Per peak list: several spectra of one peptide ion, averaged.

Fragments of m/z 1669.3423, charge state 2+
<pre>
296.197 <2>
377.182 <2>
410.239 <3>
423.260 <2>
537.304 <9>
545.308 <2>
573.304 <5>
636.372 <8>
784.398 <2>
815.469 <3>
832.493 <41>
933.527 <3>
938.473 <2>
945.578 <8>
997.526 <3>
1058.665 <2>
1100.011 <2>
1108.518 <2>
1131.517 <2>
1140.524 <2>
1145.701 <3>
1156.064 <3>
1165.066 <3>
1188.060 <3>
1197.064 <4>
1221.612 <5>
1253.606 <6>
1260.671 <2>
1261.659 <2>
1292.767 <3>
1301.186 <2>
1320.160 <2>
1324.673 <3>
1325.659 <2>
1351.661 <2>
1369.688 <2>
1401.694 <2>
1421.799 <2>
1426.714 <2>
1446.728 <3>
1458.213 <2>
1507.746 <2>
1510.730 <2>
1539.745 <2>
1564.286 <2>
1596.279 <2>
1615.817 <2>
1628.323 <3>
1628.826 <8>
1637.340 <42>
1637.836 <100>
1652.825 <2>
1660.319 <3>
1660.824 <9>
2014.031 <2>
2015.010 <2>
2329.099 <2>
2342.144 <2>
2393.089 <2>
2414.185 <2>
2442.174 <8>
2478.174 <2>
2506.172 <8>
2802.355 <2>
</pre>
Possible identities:
1) VM(+15.99)VTSHLGRPTEGEYNEEFSLLPVVNYLK (99%)
Modifications: oxidation on M2
Calculated mass: 3336.6700 Da
Source protein: Phosphoglycerate kinase (pgk, P0A799)
Residues: 54-82
Species: Escherichia coli
Stretches of unproven order: V1-L7, G8-R9, P10-E12, G13-E14, Y15-E17, P23-V24
Fragment annotation:
  423.260 y3
  537.304 y4
  636.372 y5
  832.493 y7
  945.578 y8
  1058.665 y9
  1145.701 y10
  1292.767 y11
  1421.799 y12
  2014.031 y17
  784.398 b7
  997.526 b9
  1324.673 b12
  1510.730 b14
  1140.524 b20++
  2393.089 b21
  1197.064 b21++
  2506.172 b22
  1253.606 b22++
  1351.661 b24++
  1458.213 b26++
  1539.745 b27++
  1596.279 b28++
  815.469 y7-NH3
  1325.659 y23-NH3++
  933.527 b9-CH4SO
  1260.671 b12-CH4SO
  1446.728 b14-CH4SO
  1131.517 b20-H2O++
  2329.099 b21-CH4SO
  1188.060 b21-H2O++
  2442.174 b22-CH4SO
  2478.174 a22
  1637.340 p-CH4SO++
  1660.319 p-H2O++
  1660.824 p-NH3++
  296.197 internal PVV
  377.182 internal VNY
  410.239 internal PVVN
  573.304 internal PVVNY
  1261.659 b12-CH4SO 13C
  1637.836 p-CH4SO++ 13C
  2015.010 y17 13C

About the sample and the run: The sample originates from Escherichia coli. Fragmentation: HCD.